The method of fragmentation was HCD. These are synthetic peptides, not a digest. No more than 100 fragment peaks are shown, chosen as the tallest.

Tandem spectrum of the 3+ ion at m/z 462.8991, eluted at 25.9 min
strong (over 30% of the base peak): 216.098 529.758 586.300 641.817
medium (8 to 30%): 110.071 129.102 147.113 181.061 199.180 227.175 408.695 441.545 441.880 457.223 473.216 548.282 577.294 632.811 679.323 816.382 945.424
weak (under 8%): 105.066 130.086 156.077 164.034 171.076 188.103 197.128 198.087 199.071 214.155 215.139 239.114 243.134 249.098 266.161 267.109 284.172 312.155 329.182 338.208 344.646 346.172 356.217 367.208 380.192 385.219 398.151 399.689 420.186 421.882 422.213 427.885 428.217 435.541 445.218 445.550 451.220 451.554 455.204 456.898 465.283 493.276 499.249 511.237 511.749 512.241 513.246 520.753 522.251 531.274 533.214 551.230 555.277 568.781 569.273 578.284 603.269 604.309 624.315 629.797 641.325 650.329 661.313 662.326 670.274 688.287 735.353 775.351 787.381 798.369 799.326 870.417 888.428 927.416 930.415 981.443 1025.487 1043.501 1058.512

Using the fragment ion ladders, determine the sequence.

Given a precursor m/z of 462.8991 and a charge of 3+, the neutral mass equals 1385.675 Da.

Start at 19.018 (water plus a proton) and follow the y series from the C-terminus:
y1 147.113: +128.095 = K
y2 284.172: +137.059 = H
y3 385.219: +101.047 = T
y4 548.282: +163.063 = Y
y5 679.323: +131.041 = M
y6 816.382: +137.059 = H
y7 945.424: +129.042 = E
y8 1058.512: +113.088 = L/I
Subtract the last y ion from the whole peptide (MH+): 328.17 = an unread stretch

b series, read from the N-terminus, starting from a proton (1.007):
b2 216.098: +215.091 = perhaps N + T, or Q + S (order unknown)
b3 329.182: +113.084 = L/I

Together the steps give <215.091>LLEHMYTHK, with each open stretch written as its mass. Any L could be I.

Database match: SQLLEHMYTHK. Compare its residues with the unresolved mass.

215.091: SQ, 215.091 by calculation
Peptide mass: 1385.676 Da (calculated).

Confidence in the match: 99%
Peak labels:
- 586.30: y9^2
- 216.10: b2
- 641.82: y10-NH3^2
- 529.76: y8^2
- 577.29: y9-H2O^2
- 408.70: y6^2
- 473.22: y7^2
- 679.32: y5
- 110.07: Imm-H
- 199.18: int(LL-CO)
- 457.22: precursor-NH3^3
- 548.28: y4
- 816.38: y6
- 147.11: y1
- 945.42: y7
- 129.10: y1-H2O
- 227.18: int(LL)
- 520.75: y8-H2O^2
- 399.69: y6-H2O^2
- 284.17: y2
- 199.07: b2-NH3
- 329.18: b3
- 385.22: y3
- 130.09: y1-NH3
- 661.31: y5-H2O
- 493.28: int(LLEH)
- 266.16: y2-H2O
- 198.09: b2-H2O
- 267.11: int(EH)
- 650.33: y10^2
- 188.10: a2
- 380.19: int(LEH)
- 641.33: y10-H2O^2
- 927.42: y7-H2O
- 249.10: int(EH-H2O)
- 239.11: int(TH)
- 243.13: int(LE)
- 798.37: y6-H2O
- 533.21: int(HMYT)
- 215.14: int(LE-CO)
- 356.22: int(LLE)
- 1058.51: y8
- 456.90: precursor-H2O^3
- 367.21: y3-H2O
- 338.21: int(LLE-H2O)
- 346.17: b6-NH3^2
- 312.16: b3-NH3
- 511.24: int(LEHM)
- 398.15: int(EHM)